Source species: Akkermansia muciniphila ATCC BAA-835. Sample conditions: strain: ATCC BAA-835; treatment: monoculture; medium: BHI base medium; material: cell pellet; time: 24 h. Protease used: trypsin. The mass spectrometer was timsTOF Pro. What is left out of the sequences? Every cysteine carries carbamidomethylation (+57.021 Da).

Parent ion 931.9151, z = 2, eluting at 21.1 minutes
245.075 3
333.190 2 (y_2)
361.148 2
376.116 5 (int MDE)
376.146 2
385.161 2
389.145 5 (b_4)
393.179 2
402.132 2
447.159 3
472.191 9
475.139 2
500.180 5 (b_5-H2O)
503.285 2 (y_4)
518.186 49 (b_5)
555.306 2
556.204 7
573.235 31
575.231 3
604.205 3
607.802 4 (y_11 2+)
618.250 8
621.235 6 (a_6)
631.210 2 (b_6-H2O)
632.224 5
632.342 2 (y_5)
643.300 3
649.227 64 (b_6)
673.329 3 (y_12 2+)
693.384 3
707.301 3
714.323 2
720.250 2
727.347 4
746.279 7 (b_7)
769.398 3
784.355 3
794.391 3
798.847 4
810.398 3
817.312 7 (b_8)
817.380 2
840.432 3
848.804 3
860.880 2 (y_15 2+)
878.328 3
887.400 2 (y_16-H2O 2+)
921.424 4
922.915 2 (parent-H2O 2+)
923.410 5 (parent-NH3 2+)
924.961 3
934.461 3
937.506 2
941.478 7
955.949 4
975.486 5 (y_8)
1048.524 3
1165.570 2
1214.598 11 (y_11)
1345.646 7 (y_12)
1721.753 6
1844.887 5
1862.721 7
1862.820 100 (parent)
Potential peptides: {"AAMDEMPAAEDVEAVWK": "99%"}
Theoretical neutral mass: 1861.8226 Da
Precursor mass error: -3.7 ppm
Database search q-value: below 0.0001
Taxon: Akkermansia muciniphila
Observed mass: 1861.816 Da